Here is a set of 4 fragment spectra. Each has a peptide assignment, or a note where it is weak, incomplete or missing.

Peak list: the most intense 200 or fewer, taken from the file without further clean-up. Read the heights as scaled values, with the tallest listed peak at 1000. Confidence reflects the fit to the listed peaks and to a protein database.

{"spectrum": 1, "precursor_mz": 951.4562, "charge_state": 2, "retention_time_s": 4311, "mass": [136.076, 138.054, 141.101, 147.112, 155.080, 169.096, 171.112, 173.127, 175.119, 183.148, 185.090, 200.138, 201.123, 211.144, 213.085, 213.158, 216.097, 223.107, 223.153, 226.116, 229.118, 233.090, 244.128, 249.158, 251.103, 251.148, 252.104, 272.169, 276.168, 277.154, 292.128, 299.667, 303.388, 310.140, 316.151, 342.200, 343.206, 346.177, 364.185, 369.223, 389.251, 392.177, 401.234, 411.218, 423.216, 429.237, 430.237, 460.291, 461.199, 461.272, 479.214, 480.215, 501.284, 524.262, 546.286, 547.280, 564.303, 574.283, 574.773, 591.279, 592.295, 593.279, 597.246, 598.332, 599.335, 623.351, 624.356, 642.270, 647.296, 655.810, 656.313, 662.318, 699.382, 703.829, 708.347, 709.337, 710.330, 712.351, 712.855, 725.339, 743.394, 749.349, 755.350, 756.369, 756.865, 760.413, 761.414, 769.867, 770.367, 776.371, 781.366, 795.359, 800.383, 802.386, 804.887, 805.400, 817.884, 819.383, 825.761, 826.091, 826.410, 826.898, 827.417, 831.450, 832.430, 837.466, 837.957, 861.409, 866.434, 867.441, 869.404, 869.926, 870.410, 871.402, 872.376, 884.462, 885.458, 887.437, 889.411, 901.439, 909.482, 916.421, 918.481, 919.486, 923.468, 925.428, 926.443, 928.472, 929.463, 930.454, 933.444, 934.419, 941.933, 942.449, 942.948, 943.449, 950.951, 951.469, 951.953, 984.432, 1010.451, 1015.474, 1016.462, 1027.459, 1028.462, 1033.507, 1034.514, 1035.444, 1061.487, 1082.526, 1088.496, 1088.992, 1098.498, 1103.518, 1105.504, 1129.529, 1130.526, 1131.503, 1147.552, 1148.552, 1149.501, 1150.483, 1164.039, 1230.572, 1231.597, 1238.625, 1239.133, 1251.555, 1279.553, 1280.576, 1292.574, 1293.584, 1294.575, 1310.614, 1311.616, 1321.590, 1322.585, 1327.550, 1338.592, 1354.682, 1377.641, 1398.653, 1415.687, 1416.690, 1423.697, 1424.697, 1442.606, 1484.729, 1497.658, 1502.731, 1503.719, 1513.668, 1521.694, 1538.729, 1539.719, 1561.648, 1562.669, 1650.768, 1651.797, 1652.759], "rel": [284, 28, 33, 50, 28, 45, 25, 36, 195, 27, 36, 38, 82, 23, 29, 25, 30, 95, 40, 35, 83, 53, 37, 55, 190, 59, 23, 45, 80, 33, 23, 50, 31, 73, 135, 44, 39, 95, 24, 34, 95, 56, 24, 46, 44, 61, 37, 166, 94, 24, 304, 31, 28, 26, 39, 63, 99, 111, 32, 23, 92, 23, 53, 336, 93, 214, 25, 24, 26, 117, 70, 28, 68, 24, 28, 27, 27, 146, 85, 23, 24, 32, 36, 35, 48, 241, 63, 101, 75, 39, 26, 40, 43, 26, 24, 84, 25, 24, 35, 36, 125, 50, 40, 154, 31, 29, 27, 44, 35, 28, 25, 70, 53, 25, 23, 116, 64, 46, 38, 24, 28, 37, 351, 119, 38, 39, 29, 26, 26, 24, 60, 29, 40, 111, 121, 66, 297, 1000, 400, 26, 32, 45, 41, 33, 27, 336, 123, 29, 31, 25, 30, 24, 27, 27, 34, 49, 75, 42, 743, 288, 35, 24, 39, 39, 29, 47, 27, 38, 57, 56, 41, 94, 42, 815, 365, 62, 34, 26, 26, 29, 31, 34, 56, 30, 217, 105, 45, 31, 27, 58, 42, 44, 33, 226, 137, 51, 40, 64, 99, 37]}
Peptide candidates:
* YSLDLYNDSAHYALTR	99%
Chemical formula: C85H124N22O28
Protein: Cytoplasmic FMR1-interacting protein 1 (CYFIP1, Q7L576)
Ions assigned: imm Y at 136.076, internal-SL-CO at 173.127, y1 at 175.119, internal-SL at 201.123, a2 at 223.107, internal-LD at 229.118, b2-H2O at 233.090, internal-LY-CO at 249.158, b2 at 251.103, b2+i at 252.104, y2 at 276.168, internal-LY at 277.154, internal-SLD at 316.151, internal-LDL at 342.200, b3-H2O at 346.177, b3 at 364.185, y3 at 389.251, internal-SLDL at 429.237, internal-SLDL+i at 430.237, y4 at 460.291, b4-H2O at 461.199, b4 at 479.214, b4+i at 480.215, a5 at 564.303, y10^2 at 574.283, b5 at 592.295, y5 at 623.351, y5+i at 624.356, y11-NH3^2 at 647.296, y11^2 at 655.810, y11^2+i at 656.313, y12^2 at 712.351, y12^2+i at 712.855, y6-NH3 at 743.394, y6 at 760.413, y6+i at 761.414, y13^2 at 769.867, y13^2+i at 770.367, y14-NH3^2 at 817.884, y14^2 at 826.410, y7 at 831.450, y15-NH3^2 at 861.409, b7 at 869.404, y15^2 at 869.926, y8 at 918.481, y8+i at 919.486, precursor-H2O^2 at 942.449, precursor-H2O^2+i at 942.948, precursor-H2O^2+2i at 943.449, b8 at 984.432, y9 at 1033.507, y9+i at 1034.514, y10-H2O at 1129.529, y10-NH3 at 1130.526, y10 at 1147.552, y10+i at 1148.552, b11 at 1279.553, y11-NH3 at 1293.584, y11 at 1310.614, y11+i at 1311.616, y12 at 1423.697, y12+i at 1424.697, b12 at 1442.606, b13 at 1513.668, y13-NH3 at 1521.694, y13 at 1538.729, y13+i at 1539.719, y14 at 1651.797

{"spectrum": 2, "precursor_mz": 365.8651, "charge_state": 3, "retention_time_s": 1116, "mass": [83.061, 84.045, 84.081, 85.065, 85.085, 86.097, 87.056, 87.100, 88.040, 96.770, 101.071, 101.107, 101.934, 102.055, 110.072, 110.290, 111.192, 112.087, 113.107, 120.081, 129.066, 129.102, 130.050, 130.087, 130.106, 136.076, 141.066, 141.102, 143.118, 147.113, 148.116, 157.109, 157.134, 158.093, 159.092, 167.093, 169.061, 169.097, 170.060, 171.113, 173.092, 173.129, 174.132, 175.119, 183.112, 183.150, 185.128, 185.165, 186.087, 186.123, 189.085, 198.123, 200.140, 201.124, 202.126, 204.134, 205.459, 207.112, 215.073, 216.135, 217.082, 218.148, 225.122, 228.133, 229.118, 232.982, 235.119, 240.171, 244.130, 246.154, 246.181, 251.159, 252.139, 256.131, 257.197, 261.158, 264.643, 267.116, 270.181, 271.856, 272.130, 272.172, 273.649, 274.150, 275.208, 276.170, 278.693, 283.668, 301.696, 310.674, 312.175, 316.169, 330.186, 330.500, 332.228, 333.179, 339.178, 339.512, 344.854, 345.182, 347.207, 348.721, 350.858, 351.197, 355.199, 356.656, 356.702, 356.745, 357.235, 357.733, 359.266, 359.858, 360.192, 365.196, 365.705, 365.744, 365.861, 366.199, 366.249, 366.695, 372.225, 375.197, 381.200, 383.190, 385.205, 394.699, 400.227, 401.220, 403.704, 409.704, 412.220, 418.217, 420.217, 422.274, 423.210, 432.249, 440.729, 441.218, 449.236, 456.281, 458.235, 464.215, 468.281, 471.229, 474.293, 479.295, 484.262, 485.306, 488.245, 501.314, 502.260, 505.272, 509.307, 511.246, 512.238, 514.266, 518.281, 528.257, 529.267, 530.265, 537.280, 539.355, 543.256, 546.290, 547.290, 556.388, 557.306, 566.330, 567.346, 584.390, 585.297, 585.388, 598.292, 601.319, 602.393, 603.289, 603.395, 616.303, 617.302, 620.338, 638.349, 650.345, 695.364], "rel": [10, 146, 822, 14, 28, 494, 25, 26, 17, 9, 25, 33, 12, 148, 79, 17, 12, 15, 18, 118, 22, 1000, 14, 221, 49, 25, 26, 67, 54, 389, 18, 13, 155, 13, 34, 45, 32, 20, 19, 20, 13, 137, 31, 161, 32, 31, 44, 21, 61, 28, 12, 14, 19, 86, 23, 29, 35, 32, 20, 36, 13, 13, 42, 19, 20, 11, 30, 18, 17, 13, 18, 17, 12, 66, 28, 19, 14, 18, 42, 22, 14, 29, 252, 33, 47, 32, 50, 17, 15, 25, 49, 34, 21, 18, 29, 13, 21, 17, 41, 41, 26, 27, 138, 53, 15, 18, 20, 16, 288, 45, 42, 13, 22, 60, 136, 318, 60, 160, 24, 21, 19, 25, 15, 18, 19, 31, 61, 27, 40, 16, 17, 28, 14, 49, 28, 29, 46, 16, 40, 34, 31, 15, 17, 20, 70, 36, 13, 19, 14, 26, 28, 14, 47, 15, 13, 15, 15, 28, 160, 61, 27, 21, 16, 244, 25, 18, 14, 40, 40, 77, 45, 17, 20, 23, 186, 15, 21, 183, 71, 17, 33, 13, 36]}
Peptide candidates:
* SKGQE[Carbamidomethyl]SFKK	30%
Ions assigned: imm Q-NH3 at 84.045, imm K-NH3 at 84.081, imm K-NH3+i at 85.085, imm Q at 101.071, imm K at 101.107, imm F at 120.081, y1-H2O at 129.102, y1-NH3 at 130.087, y1-H2O+i at 130.106, y1 at 147.113, y1+i at 148.116, b2-H2O at 198.123, b2 at 216.135, y4-H2O^2 at 246.154, b3-NH3 at 256.131, y2-H2O at 257.197, y2 at 275.208, precursor-H2O^3 at 359.858, precursor-NH3^3 at 360.192, y6-NH3^2 at 403.704, y6^2 at 412.220, y3 at 422.274, y7^2 at 440.729, y4 at 509.307, y5 at 695.364

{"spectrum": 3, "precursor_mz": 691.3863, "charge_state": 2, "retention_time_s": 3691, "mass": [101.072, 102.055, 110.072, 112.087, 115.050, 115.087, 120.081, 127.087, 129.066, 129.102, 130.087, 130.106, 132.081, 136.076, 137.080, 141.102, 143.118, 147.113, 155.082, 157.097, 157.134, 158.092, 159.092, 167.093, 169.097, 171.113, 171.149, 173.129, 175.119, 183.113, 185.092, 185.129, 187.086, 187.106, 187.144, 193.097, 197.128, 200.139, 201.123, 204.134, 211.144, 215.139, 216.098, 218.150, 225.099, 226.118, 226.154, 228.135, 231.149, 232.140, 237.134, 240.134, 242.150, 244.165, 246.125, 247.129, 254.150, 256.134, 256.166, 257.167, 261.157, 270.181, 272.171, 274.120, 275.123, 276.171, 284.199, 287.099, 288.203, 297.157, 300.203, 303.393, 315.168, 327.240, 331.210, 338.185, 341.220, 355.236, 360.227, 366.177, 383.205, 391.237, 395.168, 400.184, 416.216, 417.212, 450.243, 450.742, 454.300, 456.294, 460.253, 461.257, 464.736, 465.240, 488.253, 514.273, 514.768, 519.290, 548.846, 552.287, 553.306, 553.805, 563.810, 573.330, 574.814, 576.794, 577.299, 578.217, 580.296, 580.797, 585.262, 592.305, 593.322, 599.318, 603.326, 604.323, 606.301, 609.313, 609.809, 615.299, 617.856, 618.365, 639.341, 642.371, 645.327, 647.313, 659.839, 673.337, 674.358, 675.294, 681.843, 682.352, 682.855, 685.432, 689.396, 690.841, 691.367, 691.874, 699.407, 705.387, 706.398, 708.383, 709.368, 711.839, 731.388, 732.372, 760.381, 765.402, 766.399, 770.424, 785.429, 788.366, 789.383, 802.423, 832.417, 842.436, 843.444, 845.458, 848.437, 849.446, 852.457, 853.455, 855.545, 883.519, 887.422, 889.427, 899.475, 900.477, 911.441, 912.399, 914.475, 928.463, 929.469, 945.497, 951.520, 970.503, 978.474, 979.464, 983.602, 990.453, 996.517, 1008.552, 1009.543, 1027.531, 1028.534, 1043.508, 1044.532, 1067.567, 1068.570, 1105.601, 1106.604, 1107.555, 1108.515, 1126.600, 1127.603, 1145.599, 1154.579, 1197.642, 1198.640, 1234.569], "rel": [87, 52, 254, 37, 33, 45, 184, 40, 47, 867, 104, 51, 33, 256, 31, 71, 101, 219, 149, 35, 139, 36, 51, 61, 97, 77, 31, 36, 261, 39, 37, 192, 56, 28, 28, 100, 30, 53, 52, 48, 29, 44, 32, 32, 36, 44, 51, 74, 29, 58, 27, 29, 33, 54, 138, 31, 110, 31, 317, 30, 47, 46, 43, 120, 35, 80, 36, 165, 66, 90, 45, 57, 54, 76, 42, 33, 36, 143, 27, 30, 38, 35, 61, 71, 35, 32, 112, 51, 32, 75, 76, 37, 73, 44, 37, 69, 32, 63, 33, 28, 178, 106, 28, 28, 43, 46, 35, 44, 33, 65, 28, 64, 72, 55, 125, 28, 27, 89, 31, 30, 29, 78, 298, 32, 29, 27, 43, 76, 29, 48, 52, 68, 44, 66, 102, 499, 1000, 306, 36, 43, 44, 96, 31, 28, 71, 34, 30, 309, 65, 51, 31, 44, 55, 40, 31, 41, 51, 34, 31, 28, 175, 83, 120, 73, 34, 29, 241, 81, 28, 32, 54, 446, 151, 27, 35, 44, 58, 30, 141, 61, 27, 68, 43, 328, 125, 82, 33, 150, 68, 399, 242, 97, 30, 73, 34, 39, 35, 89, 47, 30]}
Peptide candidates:
* ALAVVYGPH[Carbamidomethyl]EIR	50%
* ALAVVYGPHE[Carbamidomethyl]IR	25%
Ions assigned (best match): imm E at 102.055, imm H at 110.072, imm R-NH3 at 112.087, imm Y at 136.076, imm Y+i at 137.080, a2 at 157.134, y1-NH3 at 158.092, y1 at 175.119, b2 at 185.129, b3 at 256.166, b3+i at 257.167, internal-AVV at 270.181, internal-LAV at 284.199, y2 at 288.203, a4 at 327.240, b4 at 355.236, y6^2 at 383.205, internal-VYGP at 417.212, b5 at 454.300, y7^2 at 464.736, y7^2+i at 465.240, y8^2 at 514.273, y9^2 at 563.810, y4-H2O at 593.322, y10^2 at 599.318, y5 at 708.383, y6 at 765.402, y6+i at 766.399, y7-NH3 at 911.441, y7 at 928.463, y7+i at 929.469, y8 at 1027.531, y8+i at 1028.534, y9 at 1126.600, y9+i at 1127.603, y10 at 1197.642, y10+i at 1198.640

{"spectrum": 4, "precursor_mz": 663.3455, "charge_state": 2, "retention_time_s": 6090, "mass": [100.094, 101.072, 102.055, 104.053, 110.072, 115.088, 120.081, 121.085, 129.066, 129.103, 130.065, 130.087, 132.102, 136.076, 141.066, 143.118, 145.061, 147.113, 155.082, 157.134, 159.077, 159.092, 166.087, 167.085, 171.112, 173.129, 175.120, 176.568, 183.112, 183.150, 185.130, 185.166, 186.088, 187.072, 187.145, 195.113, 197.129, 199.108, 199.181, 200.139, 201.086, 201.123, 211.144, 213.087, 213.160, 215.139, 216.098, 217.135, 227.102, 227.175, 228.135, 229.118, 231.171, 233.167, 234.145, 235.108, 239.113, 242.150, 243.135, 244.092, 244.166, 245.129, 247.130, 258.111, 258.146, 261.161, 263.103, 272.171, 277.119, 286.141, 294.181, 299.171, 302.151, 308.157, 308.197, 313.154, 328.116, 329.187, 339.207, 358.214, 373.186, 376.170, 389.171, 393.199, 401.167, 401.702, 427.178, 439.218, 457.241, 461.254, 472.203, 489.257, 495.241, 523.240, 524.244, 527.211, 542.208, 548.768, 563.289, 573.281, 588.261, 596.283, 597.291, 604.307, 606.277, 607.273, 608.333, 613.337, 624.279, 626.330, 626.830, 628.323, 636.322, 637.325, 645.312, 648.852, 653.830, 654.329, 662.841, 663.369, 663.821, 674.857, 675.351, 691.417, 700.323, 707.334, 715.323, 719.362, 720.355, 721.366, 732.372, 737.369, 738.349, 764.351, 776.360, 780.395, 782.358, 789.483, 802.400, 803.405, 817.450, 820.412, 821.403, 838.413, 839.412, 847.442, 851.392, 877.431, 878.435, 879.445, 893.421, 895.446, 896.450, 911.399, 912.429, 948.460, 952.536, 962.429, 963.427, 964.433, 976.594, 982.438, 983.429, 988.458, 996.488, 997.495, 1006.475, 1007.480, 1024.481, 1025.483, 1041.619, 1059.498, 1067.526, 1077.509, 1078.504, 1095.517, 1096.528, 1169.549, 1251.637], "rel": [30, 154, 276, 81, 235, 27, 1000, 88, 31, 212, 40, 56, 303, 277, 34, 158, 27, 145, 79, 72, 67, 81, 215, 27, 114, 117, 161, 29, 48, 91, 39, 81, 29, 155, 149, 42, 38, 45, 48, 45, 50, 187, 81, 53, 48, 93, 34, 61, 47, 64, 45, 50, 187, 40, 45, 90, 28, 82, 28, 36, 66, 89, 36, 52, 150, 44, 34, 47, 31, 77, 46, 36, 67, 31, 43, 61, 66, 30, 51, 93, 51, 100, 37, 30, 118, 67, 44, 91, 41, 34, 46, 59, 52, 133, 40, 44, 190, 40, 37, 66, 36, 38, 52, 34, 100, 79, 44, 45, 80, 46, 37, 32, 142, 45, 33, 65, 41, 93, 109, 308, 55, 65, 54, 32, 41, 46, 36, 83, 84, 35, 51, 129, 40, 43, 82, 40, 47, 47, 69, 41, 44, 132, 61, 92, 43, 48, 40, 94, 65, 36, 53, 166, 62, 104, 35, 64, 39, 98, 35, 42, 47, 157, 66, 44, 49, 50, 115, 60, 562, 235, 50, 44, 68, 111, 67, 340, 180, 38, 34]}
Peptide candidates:
* LPFMFTTGEAVL	95%
Chemical formula: C63H96N12O17S
Protein: Aryl hydrocarbon receptor (AHR, P35869)
Ions assigned: imm E at 102.055, imm M at 104.053, imm F at 120.081, imm F+i at 121.085, y1 at 132.102, a2 at 183.150, b2 at 211.144, y2-H2O at 213.160, y2 at 231.171, internal-GEA at 258.111, b3 at 358.214, internal-PFM at 376.170, b4 at 489.257, internal-PFMF at 523.240, internal-PFMF+i at 524.244, b5 at 636.322, b5+i at 637.325, b6-H2O at 719.362, b6 at 737.369, b7-H2O at 820.412, b7 at 838.413, b7+i at 839.412, b8-H2O at 877.431, b8-H2O+i at 878.435, b8-H2O+2i at 879.445, b8 at 895.446, b8+i at 896.450, a9 at 996.488, a9+i at 997.495, b9-H2O at 1006.475, b9-H2O+i at 1007.480, b9 at 1024.481, b9+i at 1025.483, a10 at 1067.526, b10-H2O at 1077.509, b10-H2O+i at 1078.504, b10 at 1095.517, b10+i at 1096.528

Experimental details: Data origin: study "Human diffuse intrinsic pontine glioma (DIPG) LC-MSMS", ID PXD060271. Material from Homo sapiens was analysed. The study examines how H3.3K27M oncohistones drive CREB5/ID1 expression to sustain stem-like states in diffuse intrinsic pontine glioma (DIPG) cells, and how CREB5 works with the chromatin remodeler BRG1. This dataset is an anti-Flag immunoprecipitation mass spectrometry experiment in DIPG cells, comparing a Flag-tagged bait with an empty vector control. Sample details: material: cells; extract: anti-Flag immunoprecipitation. The proteins were cleaved with trypsin. MS instrument: Q Exactive HF | fragmentation: HCD.